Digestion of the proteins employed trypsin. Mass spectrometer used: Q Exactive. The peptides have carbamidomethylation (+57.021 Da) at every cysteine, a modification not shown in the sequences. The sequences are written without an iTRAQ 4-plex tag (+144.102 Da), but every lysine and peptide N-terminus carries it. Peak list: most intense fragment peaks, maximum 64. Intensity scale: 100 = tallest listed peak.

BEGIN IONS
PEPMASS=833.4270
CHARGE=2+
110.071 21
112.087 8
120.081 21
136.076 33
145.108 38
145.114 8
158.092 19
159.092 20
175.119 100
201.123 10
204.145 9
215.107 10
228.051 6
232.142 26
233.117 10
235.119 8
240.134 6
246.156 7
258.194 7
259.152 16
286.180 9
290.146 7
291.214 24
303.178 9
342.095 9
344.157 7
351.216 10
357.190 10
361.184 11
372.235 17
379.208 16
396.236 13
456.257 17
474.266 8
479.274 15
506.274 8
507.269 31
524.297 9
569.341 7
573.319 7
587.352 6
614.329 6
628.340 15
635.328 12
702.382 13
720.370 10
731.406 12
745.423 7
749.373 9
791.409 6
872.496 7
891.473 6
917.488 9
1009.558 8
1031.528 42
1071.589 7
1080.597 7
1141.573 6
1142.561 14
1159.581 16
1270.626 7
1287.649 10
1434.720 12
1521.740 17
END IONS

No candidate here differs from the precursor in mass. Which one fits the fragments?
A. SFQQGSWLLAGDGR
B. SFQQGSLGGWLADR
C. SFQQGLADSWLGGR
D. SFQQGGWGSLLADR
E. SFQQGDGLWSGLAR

D, that is, SFQQGGWGSLLADR.

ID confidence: near certain
Ions assigned: 112.087 = imm. R-NH3, 120.081 = imm. F, 145.108 = intact tag, 158.092 = y1-NH3, 159.092 = imm. W, 175.119 = y1, 201.123 = internal SL, 204.145 = a1, 232.142 = b1, 290.146 = y2, 344.157 = y3-NH3, 351.216 = a2, 361.184 = y3, 379.208 = b2, 456.257 = y4-H2O, 474.266 = y4, 479.274 = a3, 507.269 = b3, 569.341 = y5-H2O, 587.352 = y5, 635.328 = b4, 731.406 = y7, 749.373 = b6, 917.488 = y8, 1031.528 = y10, 1141.573 = y11-H2O, 1142.561 = y11-NH3, 1159.581 = y11, 1270.626 = y12-NH3, 1287.649 = y12, 1434.720 = y13